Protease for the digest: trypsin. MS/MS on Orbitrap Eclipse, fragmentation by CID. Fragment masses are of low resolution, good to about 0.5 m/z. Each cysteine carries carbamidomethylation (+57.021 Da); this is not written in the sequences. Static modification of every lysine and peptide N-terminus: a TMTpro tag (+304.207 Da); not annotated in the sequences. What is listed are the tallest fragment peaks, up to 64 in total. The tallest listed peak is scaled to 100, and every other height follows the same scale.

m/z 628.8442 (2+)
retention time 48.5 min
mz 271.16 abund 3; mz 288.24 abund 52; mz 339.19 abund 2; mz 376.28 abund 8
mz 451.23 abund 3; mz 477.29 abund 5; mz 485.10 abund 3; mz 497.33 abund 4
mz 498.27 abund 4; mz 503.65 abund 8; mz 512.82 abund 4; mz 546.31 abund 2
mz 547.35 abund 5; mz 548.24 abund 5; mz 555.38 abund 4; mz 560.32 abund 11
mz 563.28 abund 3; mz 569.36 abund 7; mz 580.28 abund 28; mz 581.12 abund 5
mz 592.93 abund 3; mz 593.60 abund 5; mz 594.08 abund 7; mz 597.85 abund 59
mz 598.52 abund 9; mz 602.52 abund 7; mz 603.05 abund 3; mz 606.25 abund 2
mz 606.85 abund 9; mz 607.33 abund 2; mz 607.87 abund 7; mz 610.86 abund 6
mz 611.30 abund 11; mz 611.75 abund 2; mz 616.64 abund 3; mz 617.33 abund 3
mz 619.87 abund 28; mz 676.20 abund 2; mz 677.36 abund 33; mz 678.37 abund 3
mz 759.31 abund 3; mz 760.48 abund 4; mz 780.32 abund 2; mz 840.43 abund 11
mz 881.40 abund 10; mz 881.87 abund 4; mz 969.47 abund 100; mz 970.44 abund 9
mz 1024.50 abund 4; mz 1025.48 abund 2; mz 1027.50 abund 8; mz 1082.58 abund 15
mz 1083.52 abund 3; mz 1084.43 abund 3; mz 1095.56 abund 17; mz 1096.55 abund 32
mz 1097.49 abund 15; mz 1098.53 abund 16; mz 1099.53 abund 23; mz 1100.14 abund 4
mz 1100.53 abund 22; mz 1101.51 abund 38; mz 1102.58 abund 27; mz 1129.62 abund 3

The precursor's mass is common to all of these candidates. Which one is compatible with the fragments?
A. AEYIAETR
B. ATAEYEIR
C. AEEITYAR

Candidate B. b and y ions that find a matching peak: 3 for A, 11 for B and 3 for C.

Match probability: 99%
Assigned peaks:
m/z 288.24: y2
m/z 580.28: y4
m/z 780.32: y6
m/z 881.40: y7
m/z 376.28: b1
m/z 477.29: b2
m/z 548.24: b3
m/z 677.36: b4
m/z 840.43: b5
m/z 969.47: b6
m/z 1082.58: b7
m/z 271.16: y2-NH3
m/z 563.28: y4-NH3
m/z 619.87: precursor-H2O^2+
m/z 581.12: y4 isotope
m/z 678.37: b4 isotope
m/z 970.44: b6 isotope
m/z 1083.52: b7 isotope